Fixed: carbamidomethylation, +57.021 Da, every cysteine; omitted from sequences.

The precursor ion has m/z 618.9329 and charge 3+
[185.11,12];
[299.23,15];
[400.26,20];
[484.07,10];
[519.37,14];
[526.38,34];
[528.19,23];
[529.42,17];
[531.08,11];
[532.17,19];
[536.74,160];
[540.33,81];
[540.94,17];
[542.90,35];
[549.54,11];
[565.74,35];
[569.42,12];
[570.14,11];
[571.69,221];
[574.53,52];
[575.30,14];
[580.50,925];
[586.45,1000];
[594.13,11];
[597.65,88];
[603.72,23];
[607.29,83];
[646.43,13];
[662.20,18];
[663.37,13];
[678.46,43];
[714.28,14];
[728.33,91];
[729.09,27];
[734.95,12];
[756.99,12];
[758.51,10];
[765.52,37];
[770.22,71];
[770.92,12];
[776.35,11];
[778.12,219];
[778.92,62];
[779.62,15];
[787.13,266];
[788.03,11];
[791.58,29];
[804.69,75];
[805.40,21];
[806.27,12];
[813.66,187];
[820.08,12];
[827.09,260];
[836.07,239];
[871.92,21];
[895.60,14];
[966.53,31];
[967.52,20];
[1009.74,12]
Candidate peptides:
1. AISEELDHALNDM[+15.9949]TS[+79.9663]I: good
2. AISEELDHALNDM[+15.9949]T[+79.9663]SI: speculative
The peaks do not settle the modification site.
Chemical formula: C73H120N19O33PS
Monoisotopic mass: 1853.7754 Da
Intensity explained: 46%
Bonds covered: 2 of 15
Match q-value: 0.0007
Source protein: Tropomyosin alpha-1 chain (Tpm1, P58771)
Species: Mus musculus
Fragment matches for the first candidate: y14 2+ = 836.07 | b9 = 966.53 | y6-H3PO4 = 678.46 | y14-H3PO4 2+ = 787.13 | y14-H2O 2+ = 827.09 | b15-H3PO4 2+ = 813.66 | b10 2+ or y9-H2O 2+ = 540.33 | b11 2+ or y10-H2O 2+ = 597.65 | parent-H3PO4 3+ = 586.45 | b9 iso1 = 967.52

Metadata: Species: Mus musculus. Sample conditions: material: heart; extract: phosphopeptide enrichment (Fe-IMAC); method: LTQ Orbitrap Velos, CID ion trap MS/MS. Protein digestion was performed with trypsin. The experiment used CID for fragmentation. Expect fragment mass errors of up to 0.5 m/z.